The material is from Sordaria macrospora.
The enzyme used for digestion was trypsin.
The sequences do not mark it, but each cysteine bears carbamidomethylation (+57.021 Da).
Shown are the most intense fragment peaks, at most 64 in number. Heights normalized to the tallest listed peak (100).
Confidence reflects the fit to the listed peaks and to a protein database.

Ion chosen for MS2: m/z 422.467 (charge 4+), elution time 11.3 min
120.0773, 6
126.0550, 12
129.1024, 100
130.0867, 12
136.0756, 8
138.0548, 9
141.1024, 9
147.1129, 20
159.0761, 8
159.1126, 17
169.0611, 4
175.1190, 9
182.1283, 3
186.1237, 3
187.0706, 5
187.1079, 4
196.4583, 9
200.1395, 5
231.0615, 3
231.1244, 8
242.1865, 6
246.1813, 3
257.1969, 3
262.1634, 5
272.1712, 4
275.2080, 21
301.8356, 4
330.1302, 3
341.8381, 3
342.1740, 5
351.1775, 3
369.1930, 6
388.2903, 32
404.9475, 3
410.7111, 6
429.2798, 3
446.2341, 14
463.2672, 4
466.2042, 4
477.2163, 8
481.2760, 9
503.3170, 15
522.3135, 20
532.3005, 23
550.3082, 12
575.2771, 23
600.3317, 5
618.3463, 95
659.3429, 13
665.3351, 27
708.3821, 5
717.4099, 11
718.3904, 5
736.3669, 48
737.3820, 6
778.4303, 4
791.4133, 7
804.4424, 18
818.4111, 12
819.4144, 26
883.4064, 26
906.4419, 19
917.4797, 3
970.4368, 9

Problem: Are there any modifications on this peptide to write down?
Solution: The answer is yes: oxidation on M9.

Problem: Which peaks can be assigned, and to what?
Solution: y1-H2O 129.1024 | y1-NH3 130.0867 | y1 147.1129 | int(DA-CO) 159.0761 | int(SV-CO) 159.1126 | b2-H2O 182.1283 | int(DA) 187.0706 | int(SV) 187.1079 | b2 200.1395 | int(DD) 231.0615 | int(LK) 242.1865 | y2-H2O 257.1969 | y2 275.2080 | int(VDD) 330.1302 | int(HGGV) 351.1775 | y3 388.2903 | y4 503.3170 | a6 522.3135 | b6-H2O 532.3005 | b6 550.3082 | y5-H2O 600.3317 | y5 618.3463 | b7 665.3351 | y6 717.4099 | b8 736.3669 | y7 804.4424 | b9 883.4064 | b10-CH4SO 906.4419 | b10 970.4368

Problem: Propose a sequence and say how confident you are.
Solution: AKHGGVDAM(+15.99)SVDDLKK (confidence 99%)